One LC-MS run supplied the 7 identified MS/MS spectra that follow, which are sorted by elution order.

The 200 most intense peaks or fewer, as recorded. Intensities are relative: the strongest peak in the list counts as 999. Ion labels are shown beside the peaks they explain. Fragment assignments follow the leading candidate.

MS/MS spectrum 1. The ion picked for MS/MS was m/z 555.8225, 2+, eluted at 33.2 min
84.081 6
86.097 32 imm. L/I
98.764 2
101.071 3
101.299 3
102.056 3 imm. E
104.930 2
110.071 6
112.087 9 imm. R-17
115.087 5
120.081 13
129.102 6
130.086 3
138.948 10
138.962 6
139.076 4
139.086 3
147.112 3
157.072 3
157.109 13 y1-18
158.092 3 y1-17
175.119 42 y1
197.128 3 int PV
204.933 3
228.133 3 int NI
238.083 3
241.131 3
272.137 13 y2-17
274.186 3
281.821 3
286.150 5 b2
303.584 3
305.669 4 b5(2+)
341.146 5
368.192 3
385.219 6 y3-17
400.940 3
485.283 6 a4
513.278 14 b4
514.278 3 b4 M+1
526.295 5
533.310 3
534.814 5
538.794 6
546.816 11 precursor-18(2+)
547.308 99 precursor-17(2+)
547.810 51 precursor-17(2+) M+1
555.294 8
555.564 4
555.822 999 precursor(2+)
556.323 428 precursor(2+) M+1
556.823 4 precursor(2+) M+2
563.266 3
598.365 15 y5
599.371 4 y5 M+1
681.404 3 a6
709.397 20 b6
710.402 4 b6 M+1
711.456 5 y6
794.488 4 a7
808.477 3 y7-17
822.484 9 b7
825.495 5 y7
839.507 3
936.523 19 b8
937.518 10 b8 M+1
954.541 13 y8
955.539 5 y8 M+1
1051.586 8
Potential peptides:
1. RENIPVINR (high)
Chemical formula: C47H83N17O14
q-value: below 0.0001
Observed mass: 1109.630 Da

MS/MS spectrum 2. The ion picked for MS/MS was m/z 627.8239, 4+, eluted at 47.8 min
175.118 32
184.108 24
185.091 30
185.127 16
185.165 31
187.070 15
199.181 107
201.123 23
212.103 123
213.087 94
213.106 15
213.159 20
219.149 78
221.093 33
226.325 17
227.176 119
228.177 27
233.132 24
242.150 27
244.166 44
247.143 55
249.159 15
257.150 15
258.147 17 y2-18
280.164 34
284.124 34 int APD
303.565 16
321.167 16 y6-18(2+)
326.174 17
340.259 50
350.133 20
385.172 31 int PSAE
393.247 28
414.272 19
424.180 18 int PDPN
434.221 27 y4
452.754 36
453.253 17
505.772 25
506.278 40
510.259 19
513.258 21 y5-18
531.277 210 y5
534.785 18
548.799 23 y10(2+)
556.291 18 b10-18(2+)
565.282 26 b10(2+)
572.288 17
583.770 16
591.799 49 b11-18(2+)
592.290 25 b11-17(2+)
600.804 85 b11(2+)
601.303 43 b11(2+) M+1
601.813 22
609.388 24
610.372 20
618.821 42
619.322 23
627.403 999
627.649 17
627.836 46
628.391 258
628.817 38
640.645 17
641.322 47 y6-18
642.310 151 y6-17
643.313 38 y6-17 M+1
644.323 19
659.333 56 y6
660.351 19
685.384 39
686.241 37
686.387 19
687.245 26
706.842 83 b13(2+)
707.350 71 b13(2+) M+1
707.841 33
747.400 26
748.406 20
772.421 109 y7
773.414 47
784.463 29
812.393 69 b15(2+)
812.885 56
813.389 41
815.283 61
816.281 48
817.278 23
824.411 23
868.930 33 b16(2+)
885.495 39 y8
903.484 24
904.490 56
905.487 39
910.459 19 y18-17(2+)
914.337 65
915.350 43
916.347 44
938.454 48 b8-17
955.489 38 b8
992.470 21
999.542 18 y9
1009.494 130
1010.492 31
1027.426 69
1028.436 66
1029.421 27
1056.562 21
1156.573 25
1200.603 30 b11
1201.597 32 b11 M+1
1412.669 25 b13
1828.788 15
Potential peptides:
1. YKENHLAVSSAPDPNLIQPSAEK (fairly high)
Chemical formula: C110H174N30O37
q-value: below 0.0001
Observed mass: 2507.266 Da

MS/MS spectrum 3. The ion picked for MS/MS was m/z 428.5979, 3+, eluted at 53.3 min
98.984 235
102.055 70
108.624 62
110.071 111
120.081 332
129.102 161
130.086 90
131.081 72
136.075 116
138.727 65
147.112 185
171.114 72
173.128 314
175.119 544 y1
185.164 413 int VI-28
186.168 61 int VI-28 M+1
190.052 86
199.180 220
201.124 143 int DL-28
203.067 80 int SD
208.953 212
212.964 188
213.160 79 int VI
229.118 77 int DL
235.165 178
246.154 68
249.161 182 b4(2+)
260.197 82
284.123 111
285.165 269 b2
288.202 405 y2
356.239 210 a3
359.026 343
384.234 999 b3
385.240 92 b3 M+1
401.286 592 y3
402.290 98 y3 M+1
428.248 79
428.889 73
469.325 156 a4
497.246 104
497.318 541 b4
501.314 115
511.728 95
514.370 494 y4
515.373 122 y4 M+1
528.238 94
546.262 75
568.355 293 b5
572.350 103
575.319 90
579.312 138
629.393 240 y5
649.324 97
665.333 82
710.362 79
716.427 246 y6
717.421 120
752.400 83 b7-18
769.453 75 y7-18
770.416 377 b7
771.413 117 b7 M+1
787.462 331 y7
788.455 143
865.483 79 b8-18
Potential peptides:
1. RQVIASDLILR (high)
Chemical formula: C56H102N18O16
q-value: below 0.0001
Observed mass: 1282.772 Da

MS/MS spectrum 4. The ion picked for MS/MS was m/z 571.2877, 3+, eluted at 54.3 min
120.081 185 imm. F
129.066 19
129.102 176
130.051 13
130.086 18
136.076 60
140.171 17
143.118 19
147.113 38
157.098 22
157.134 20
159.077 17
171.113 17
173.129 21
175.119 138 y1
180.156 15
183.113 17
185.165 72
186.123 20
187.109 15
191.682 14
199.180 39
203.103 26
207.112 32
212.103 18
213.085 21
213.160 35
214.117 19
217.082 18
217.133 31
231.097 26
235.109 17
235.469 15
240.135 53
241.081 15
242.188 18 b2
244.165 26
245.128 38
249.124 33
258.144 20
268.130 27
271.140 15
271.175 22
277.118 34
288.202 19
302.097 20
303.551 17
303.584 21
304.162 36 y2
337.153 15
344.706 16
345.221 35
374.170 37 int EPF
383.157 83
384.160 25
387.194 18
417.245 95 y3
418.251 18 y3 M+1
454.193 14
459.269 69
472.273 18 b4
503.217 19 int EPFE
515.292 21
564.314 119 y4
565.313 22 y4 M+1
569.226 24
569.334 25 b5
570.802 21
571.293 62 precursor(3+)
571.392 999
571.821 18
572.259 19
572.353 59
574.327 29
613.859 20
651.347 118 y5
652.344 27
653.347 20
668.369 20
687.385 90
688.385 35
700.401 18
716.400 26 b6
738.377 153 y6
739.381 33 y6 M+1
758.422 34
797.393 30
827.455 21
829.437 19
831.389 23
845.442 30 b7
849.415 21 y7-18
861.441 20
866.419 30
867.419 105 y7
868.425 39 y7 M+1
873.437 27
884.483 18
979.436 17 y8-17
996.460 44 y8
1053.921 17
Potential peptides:
1. LKTEPFEESSFLER (high)
Chemical formula: C77H118N18O26
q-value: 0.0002
Observed mass: 1710.841 Da

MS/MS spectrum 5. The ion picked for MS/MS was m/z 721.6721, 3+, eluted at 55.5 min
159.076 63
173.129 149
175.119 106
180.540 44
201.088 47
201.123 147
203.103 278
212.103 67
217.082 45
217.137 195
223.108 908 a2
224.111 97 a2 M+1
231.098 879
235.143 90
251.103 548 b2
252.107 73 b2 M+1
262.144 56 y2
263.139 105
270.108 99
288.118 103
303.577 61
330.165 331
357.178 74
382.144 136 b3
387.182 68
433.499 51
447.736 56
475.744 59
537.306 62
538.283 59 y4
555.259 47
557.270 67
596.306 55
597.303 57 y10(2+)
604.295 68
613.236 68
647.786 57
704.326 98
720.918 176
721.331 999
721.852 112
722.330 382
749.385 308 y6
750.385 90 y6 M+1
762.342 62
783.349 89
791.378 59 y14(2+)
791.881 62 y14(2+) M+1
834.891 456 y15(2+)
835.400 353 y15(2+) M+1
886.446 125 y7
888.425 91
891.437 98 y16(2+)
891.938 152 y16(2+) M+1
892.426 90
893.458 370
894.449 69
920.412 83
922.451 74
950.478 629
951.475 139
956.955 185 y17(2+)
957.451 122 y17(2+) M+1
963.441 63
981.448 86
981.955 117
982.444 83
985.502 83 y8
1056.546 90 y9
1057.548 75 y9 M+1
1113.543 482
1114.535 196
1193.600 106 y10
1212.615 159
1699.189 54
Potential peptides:
1. SYMISADMAHAVHPNYLDK (high)
Chemical formula: C95H143N25O29S2
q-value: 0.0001
Observed mass: 2161.994 Da
Probable co-eluting peptide: TEVYGPMQNYLK/2 at m/z 721.85, with 231.098 b2 | 330.165 b3 | 537.306 y4 | 893.458 y7 | 950.478 y8 | 1113.543 y9 | 1212.615 y10

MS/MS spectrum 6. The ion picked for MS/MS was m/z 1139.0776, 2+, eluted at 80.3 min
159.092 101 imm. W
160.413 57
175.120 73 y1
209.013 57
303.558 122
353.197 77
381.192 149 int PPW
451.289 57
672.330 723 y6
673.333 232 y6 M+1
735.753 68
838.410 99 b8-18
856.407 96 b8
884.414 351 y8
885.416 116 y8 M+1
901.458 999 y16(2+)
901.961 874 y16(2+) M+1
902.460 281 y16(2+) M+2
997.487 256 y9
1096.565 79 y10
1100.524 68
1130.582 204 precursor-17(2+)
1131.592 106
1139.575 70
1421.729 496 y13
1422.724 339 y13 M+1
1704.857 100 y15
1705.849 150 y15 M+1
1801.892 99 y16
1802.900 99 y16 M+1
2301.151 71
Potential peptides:
1. TSLSSPPWPEVVLPDPAEEAR (fairly high)
Chemical formula: C102H157N25O34
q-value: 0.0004
Observed mass: 2276.141 Da

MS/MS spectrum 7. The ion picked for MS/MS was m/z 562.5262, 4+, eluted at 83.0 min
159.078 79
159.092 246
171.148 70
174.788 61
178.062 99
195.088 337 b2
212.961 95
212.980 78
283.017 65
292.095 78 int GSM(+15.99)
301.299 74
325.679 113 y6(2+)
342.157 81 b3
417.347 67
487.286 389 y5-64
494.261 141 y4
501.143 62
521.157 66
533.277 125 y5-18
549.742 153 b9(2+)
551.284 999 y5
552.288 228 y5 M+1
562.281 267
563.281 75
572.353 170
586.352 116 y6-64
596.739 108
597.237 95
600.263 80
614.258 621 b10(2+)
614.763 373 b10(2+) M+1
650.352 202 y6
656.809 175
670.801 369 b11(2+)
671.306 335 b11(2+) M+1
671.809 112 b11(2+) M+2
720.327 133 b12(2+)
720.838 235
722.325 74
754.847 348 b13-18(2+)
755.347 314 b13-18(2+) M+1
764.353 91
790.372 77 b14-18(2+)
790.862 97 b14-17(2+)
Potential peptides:
1. GHFQNTEFHELVSAVGSM(+15.99)LK (fairly high)
Chemical formula: C99H151N27O31S
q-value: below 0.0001
Observed mass: 2246.076 Da

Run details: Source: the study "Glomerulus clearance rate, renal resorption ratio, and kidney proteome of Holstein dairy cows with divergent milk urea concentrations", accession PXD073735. Origin (species): Bos taurus. Sample details: strain: German Holstein; material: kidney cortex and medulla; medium: total mixed ration, 15% crude protein. Digestion was done with trypsin. The instrument used was Q Exactive HF.